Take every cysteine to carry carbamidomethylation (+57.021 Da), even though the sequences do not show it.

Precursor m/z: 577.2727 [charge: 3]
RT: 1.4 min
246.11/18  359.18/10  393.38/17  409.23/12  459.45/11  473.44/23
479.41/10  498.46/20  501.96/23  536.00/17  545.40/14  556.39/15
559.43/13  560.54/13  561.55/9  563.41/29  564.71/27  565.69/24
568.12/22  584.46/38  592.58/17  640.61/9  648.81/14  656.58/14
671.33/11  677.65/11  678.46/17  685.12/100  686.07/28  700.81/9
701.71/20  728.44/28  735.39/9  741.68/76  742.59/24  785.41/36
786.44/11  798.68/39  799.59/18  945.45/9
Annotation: 409.23 = y3 +SFR | 556.39 = y4 +F | 671.33 = y5 +D | 728.44 = y6 +G | 785.41 = y7 +G | 393.38 = y7 2+ | 498.46 = y9 2+ +PL | 584.46 = y11 2+ +N(deam)G | 563.41 = b5 | 678.46 = b6 +N(deam) | 735.39 = b7 +G | 473.44 = b9 2+ +PL | 501.96 = b10 2+ +G | 545.40 = b5-H2O | 786.44 = y7 iso1
What it could be:
1. TNFSLN(deam)GPLGGDFSFR, very likely
Mods: deamidation on N6
Chemical formula: C78H112N20O25
Theoretical neutral mass: 1728.8107 Da
Precursor error: -8.4 ppm
Observed mass: 1728.796 Da
Residues whose order the peaks leave open: T1-L5, P8-L9, S14-R16

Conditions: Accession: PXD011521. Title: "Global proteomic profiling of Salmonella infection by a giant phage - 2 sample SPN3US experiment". The protein sample was treated with trypsin for digestion. Mass spectrometer used: LTQ Orbitrap Velos. Fragment m/z values are accurate only to about 0.5.